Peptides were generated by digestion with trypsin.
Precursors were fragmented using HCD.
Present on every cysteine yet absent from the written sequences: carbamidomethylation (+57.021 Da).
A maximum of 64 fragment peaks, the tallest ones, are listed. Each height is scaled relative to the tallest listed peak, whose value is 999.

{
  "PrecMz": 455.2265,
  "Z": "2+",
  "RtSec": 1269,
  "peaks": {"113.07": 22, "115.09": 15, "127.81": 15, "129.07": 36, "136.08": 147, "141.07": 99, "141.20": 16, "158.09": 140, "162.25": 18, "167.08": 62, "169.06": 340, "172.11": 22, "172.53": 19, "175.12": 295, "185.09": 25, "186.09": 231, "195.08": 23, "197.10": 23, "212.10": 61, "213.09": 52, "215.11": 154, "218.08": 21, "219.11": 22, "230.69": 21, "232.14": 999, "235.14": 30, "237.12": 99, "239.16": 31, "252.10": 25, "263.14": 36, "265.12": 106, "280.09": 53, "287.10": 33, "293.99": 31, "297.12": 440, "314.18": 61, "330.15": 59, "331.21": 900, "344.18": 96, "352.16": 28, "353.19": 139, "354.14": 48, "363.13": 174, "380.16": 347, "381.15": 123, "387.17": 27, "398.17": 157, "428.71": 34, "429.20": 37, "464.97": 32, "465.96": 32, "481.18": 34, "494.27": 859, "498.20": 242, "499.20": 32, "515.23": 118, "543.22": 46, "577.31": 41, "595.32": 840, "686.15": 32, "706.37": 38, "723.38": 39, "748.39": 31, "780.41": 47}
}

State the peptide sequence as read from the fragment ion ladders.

Neutral precursor mass: 908.438 Da, from m/z 455.2265 at charge 2+.

Stepping through the y ions from the C-terminus, beginning from water plus a proton (19.018):
y1 175.12: +156.10 = R
y2 232.14: +57.02 = G
y3 331.21: +99.07 = V
y4 494.27: +163.06 = Y
y5 595.32: +101.05 = T
y6 723.38: +128.06 = Q
y7 780.41: +57.03 = G
Mass difference, last y ion to MH+: 129.04 = E

With a calculated mass of 908.435 Da, EGQTYVGR is the matched peptide.

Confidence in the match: almost certain, 99%
Annotation: [(136.08, "Imm-Y"), (158.09, "y1-NH3+"), (169.06, "b2-H2O+"), (175.12, "y1+"), (186.09, "internal-GQ"), (215.11, "y2-NH3+"), (232.14, "y2+"), (235.14, "internal-YV-CO"), (237.12, "internal-TY-CO"), (263.14, "internal-YV"), (265.12, "internal-TY"), (297.12, "b3-H2O+"), (314.18, "y3-NH3+"), (331.21, "y3+"), (353.19, "y6-H2O++"), (398.17, "b4-H2O+"), (494.27, "y4+"), (577.31, "y5-H2O+"), (595.32, "y5+"), (723.38, "y6+"), (780.41, "y7+")]